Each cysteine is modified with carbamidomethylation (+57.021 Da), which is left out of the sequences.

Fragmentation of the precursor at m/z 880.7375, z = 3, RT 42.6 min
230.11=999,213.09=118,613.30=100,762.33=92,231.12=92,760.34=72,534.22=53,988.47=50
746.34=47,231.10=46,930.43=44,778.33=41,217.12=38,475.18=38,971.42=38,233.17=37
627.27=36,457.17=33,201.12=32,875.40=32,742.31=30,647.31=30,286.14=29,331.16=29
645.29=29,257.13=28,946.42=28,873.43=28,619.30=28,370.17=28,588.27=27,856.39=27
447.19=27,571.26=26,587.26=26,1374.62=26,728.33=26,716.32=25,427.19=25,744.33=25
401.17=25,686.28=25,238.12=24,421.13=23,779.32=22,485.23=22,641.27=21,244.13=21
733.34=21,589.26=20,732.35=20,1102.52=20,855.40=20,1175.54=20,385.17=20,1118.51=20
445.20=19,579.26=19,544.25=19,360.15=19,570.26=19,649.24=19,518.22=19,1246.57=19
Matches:
- TNGSVRYCQYTSTIWLEPASER with a sodium ion in place of a proton (+21.982 Da) (unlocalised) (prob. 40%)
- EMAPEQATRDM[Oxidation]FLDDQGNPDSKK via the M+1 peak (prob. 15%)
Measured neutral mass: 2639.191 Da
What each peak is for the leading candidate: 360.15 = b4, 647.31 = y11-NH3++, 1175.54 = y19-H2O++

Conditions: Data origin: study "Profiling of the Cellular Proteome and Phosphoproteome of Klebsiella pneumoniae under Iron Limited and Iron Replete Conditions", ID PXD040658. Sample origin: Escherichia coli. Conditions of this sample: strain: ATCC 700721; material: cells; treatment: iron replete (10 µM FeSO4); medium: M9 minimal medium; extract: phosphopeptide enrichment (TiO2). The proteins had been digested by trypsin. Tandem mass spectra were obtained on Orbitrap Exploris 240 by means of HCD fragmentation.